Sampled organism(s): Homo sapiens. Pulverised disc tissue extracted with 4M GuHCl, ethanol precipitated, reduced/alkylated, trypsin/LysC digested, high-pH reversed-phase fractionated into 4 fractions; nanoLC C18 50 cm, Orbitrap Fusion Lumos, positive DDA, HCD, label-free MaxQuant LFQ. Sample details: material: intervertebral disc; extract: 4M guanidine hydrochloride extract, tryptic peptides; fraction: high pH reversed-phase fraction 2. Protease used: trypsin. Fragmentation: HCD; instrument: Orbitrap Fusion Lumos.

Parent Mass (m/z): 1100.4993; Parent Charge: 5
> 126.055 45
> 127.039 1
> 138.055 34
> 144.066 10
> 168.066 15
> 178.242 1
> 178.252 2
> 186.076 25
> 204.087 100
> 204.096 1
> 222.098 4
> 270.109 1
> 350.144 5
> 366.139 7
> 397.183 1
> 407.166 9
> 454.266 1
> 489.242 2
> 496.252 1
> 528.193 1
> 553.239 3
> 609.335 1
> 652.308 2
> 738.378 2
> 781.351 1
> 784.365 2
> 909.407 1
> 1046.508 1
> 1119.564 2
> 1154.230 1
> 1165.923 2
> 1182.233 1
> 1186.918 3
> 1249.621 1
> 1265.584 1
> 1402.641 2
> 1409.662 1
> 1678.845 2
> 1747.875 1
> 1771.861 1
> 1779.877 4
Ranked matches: no reliable match